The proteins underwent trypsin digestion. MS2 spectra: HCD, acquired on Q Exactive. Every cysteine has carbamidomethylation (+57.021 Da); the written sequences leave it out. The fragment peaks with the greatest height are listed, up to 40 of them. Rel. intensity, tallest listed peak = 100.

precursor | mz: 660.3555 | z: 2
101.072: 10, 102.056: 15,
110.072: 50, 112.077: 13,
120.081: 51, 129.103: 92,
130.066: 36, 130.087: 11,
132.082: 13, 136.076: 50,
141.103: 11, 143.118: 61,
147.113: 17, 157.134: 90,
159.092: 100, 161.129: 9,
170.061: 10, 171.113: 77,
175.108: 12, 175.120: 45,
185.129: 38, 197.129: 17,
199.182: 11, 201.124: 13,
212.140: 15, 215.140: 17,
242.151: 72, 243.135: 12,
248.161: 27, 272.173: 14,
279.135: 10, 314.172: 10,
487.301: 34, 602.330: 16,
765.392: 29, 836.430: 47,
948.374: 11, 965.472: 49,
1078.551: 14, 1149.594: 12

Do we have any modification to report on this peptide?
None to report.

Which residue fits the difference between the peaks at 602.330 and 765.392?
Here the gap is 163.062, a match for tyrosine (Y) with its residue mass of 163.063.

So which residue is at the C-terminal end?
Arginine, R.

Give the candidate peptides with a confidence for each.
GIALEAYDQAIR [0.99]

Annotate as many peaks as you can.
internal IA-28 157.13
b_2 171.11
b_3 242.15
a_2 143.12
Imm-Y 136.08
y_8 965.47
y_7 836.43
y_1 175.12
internal IA 185.13
y_4 487.30
y_6 765.39
internal LE-28 215.14
y_5 602.33
Imm-E 102.06
y_9 1078.55
y_10 1149.59
internal LE 243.14
internal ALE 314.17
Imm-Q 101.07

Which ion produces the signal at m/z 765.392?
Ion: y_6. m/z: 765.392. Corresponds to the last 6 residues (YDQAIR), charge 1+.

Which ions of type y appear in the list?
y1, y4, y5, y6, y7, y8, y9 and y10.

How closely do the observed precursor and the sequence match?
The m/z should be 660.3513 in theory, so the error is +6.3 ppm.

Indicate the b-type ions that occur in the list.
b2 and b3.